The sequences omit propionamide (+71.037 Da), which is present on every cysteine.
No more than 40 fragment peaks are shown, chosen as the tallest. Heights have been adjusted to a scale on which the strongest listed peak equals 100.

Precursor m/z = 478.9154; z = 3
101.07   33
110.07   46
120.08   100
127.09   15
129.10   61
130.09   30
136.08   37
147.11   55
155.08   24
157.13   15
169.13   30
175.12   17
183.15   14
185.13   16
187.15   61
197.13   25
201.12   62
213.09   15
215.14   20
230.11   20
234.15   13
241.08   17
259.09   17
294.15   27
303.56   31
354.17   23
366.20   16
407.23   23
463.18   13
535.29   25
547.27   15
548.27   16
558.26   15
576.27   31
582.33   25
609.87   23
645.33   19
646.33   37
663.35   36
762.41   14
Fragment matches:
Imm-F	120.08
y1-H2O	129.10
y1	147.11
y5-NH3	646.33
y5	663.35
Imm-Q	101.07
b5	576.27
y1-NH3	130.09
y2	294.15
y4	535.29
b3-H2O	354.17
y3	407.23
b2	259.09
b2-H2O	241.08
a5	548.27
b5-H2O	558.26
y6	762.41
Proposed peptide: EEIFGPVQQIM(+15.99)K
Probability: 99%
Formula: C64H103N15O20S
Monoisotopic mass: 1433.7225 Da
Cleavages seen: 8 of 11
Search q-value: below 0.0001
Protein: Aldehyde dehydrogenase 1A1 (ALDH1A1, P48644)
Protein positions: 399-410
Measured neutral mass: 1433.724 Da

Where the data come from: Organism of origin: Bos taurus. Digestion was done with trypsin. Instrument = Q Exactive HF.